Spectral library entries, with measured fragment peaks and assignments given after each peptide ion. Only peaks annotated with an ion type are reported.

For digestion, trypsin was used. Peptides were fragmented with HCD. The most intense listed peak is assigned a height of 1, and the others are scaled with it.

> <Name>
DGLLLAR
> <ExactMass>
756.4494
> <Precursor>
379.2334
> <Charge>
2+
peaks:
- 86.097 (1.00) (imm. L/I),
- 88.040 (0.02) (a1),
- 173.057 (0.08) (b2),
- 175.119 (0.17) (y1),
- 199.181 (0.08) (int LL-CO),
- 227.178 (0.06) (int LL),
- 229.132 (0.03) (y2-NH3),
- 246.157 (0.09) (y2),
- 258.145 (0.06) (a3),
- 286.139 (0.12) (b3),
- 359.241 (0.35) (y3),
- 472.326 (0.61) (y4),
- 585.408 (0.05) (y5)
END
Confidence: 99%

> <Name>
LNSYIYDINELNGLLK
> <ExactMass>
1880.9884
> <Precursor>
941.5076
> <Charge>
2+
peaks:
- 211.107 (0.23) (b2-NH3),
- 228.135 (0.64) (b2),
- 260.197 (0.23) (y2),
- 297.157 (0.52) (b3-H2O),
- 315.167 (0.51) (b3),
- 450.237 (0.35) (a4),
- 460.220 (0.21) (b4-H2O),
- 478.231 (0.30) (b4),
- 544.343 (0.35) (y5),
- 900.514 (0.35) (y8),
- 1013.602 (0.27) (y9),
- 1014.601 (0.29) (y9 iso1),
- 1128.626 (0.39) (y10),
- 1291.692 (1.00) (y11),
- 1404.777 (0.35) (y12)
END
Confidence: 99%

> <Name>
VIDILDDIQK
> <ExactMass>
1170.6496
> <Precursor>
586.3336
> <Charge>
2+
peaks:
- 129.102 (0.19) (y1-H2O),
- 147.113 (0.18) (y1),
- 185.165 (1.00) (a2),
- 213.161 (0.18) (b2),
- 229.119 (0.19) (int ID),
- 275.170 (0.13) (y2),
- 328.187 (0.16) (b3),
- 618.301 (0.13) (y5),
- 731.388 (0.21) (y6),
- 844.481 (0.13) (y7),
- 959.511 (0.53) (y8)
END
Confidence: 99%